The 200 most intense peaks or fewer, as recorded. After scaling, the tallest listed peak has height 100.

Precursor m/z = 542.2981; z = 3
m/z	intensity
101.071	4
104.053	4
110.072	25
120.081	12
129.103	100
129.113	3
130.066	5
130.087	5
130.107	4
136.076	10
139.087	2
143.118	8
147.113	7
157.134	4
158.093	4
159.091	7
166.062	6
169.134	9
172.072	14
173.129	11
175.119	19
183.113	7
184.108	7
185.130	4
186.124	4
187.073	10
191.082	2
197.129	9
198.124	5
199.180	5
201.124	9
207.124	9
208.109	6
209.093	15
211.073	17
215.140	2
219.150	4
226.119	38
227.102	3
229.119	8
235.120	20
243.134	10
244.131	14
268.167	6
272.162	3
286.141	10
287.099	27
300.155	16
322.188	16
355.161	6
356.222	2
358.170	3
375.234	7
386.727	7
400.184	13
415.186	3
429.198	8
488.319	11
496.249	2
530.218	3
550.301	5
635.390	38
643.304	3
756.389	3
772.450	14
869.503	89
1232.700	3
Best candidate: DKNGDLLPHFITVR
Chance of being right: 0.99
Competing matches: n/a
Modified residues: none | Elemental formula: C73H117N21O21 | Theoretical neutral mass: 1623.8733 Da | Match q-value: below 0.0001 | Protein match: Glycine--tRNA ligase beta subunit (glyS, P54381) | Residues: 289-302 | Organism: Bacillus subtilis | Precursor neutral mass: 1623.872 Da
Matched peaks:
175.119	y1
375.234	y3
488.319	y4
635.390	y5
772.450	y6
386.727	y6 2+
869.503	y7
244.131	b2
358.170	b3
415.186	b4
530.218	b5
643.304	b6
756.389	b7
158.093	y1-NH3
226.119	b2-H2O
227.102	b2-NH3
286.141	int. GDL
287.099	int. NGD
400.184	int. NGDL
110.072	immonium H
120.081	immonium F
129.113	immonium R

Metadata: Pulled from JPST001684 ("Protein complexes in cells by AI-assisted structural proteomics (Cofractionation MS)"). Sample: Bacillus subtilis subsp. subtilis str. 168. Digest: trypsin. The instrument was Q Exactive.